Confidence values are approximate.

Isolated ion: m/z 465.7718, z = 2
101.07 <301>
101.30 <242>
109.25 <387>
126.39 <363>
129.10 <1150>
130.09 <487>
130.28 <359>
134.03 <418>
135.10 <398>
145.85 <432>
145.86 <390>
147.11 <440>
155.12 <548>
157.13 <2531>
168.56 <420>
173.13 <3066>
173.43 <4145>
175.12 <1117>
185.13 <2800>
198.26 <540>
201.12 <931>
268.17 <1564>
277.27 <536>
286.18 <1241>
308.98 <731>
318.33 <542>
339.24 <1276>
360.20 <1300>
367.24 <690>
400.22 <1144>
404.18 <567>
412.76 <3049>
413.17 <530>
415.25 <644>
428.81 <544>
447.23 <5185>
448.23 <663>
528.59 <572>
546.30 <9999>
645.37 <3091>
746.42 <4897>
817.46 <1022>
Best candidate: LATVVSGQR [confident, 99%]
Monoisotopic mass: 929.5294 Da
Explained intensity: 67%
Cleavages seen: 7 of 8
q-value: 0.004
Termini: one end was not made by the enzyme
Interpreted peaks:
175.12  y1
360.20  y3
447.23  y4
546.30  y5
645.37  y6
746.42  y7
817.46  y8
185.13  b2
286.18  b3
400.22  y8-H2O²⁺
268.17  b3-H2O
367.24  b4-H2O
157.13  a2
173.13  int TV-CO
201.12  int TV
101.07  Imm-Q

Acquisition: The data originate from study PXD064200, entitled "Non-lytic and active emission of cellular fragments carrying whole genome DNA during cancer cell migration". The sample comes from Mus musculus. Protein digestion was performed with trypsin. The mass spectrometer used for acquisition was Orbitrap Fusion.